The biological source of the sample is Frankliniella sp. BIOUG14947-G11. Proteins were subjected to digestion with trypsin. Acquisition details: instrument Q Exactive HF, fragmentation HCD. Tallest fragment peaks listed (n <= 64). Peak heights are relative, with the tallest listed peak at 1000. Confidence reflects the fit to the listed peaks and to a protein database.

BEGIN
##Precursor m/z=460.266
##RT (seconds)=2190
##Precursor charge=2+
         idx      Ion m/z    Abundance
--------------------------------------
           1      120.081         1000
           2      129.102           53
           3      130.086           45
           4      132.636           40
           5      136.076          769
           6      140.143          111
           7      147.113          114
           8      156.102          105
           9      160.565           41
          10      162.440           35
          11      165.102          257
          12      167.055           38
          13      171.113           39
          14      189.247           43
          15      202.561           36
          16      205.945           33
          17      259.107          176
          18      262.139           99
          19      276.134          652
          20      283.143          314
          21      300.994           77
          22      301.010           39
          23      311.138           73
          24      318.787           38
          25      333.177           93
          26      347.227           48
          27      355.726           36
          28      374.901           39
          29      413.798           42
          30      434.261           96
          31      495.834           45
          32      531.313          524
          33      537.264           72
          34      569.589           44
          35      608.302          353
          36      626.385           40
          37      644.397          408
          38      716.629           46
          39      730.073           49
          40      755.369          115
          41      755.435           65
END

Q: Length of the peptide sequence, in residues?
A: 7 residues.

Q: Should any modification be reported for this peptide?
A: Yes. Modification entry: lactylation on K6.

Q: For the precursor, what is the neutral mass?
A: Subtract 1.00728 from the m/z and multiply the result by 2: 918.517 Da.

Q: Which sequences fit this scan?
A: FQLPSK(lac)K
P(correct): 0.90
Next best: -

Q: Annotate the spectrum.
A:
120.081: F immonium
129.102: y1-H2O
130.086: y1-NH3
147.113: y1
259.107: b2-NH3
276.134: b2
347.227: y2
434.261: y3
531.313: y4
626.385: y5-H2O
644.397: y5
755.435: y6-NH3

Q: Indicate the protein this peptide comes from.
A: NADH-cytochrome b5 reductase (LOC113212916, A0A6J1T2S0, Frankliniella occidentalis), residues 72 to 78.

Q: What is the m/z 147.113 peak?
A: m/z 147.113 represents y1, namely the last residue (K), charge 1+.